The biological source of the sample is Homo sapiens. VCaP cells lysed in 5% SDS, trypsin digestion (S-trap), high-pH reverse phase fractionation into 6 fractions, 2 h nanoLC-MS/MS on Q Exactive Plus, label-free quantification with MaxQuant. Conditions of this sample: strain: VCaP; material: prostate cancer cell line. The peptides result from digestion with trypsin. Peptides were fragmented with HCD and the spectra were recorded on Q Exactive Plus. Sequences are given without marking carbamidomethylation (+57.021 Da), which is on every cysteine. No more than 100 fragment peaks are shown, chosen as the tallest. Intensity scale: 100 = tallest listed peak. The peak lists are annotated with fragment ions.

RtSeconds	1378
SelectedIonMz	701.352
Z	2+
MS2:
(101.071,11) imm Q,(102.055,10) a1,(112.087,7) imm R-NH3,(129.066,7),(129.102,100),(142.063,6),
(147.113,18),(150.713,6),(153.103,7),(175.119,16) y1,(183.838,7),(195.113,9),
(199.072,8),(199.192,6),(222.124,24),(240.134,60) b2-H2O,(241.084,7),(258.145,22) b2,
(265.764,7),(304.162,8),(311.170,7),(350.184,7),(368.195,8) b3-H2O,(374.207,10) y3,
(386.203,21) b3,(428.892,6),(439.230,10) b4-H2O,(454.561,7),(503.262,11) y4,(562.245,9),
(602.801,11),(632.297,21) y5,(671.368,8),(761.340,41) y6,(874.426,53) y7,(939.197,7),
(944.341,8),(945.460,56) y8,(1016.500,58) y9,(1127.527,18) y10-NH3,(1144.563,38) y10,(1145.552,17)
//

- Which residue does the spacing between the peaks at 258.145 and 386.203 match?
  A difference of 128.058 is observed; it matches glutamine (Q), residue mass 128.059.

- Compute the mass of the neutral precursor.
  The neutral mass is 1400.689 Da, from (m/z − 1.00728) × 2.

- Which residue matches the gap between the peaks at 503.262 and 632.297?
  Taking the difference yields 129.035, in agreement with glutamate (E), residue mass 129.043.

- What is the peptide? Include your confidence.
  EKQAALEEEQAR - near certain, 99%

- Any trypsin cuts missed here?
  1 missed: after K2.

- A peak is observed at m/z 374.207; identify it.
  The ion observed at m/z 374.207 is y3. It represents the last 3 residues (QAR), charge 1+.

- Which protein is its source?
  Phosphatidylinositol-binding clathrin assembly protein (PICALM, Q13492), residues 323 to 334.

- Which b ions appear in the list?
  b2 and b3.